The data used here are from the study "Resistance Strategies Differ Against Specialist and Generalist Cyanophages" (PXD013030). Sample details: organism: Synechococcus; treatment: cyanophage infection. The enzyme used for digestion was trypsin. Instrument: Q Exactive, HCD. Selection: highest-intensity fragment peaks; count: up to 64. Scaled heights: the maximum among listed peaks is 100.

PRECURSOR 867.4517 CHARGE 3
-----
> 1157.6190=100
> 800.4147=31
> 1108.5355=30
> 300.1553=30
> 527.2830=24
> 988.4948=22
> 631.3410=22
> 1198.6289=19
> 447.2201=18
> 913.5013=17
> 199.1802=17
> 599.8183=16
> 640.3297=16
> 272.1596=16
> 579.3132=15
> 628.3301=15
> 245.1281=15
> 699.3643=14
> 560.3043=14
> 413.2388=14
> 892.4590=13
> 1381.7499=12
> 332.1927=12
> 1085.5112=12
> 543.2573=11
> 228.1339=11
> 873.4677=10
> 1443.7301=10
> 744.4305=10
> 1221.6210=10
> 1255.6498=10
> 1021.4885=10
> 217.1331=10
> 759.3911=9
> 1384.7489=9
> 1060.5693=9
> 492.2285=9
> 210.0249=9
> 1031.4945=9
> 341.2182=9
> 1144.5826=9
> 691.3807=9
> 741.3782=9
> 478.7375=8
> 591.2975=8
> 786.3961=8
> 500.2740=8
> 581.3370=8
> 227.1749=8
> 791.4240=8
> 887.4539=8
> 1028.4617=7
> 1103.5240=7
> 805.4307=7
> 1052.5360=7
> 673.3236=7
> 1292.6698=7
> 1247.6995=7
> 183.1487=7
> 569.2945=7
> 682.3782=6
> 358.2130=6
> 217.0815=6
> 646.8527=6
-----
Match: (+57.02)-IELSSATQSEINLPFITATPEGPK (fair); IE(+57.02)LSSATQSEINLPFITATPEGPK (speculative)
Measured neutral mass: 2599.333 Da
Annotated peaks (first sequence): [(217.0815, "internal-SE"), (217.1331, "internal-PF-CO"), (228.1339, "internal-IN"), (245.1281, "internal-PF"), (272.1596, "a2"), (300.1553, "b2"), (341.2182, "internal-INL"), (358.2130, "internal-LPF"), (413.2388, "b3"), (500.2740, "b4"), (527.2830, "y5"), (569.2945, "b5-H2O"), (579.3132, "y11++"), (628.3301, "y6"), (631.3410, "internal-PFITAT"), (640.3297, "b6-H2O"), (699.3643, "y7"), (741.3782, "b7-H2O"), (759.3911, "b7"), (800.4147, "y8"), (805.4307, "y15-NH3++"), (887.4539, "b8"), (913.5013, "y9"), (1060.5693, "y10"), (1085.5112, "b10-H2O"), (1103.5240, "b10"), (1157.6190, "y11"), (1384.7489, "y13"), (1443.7301, "b13")]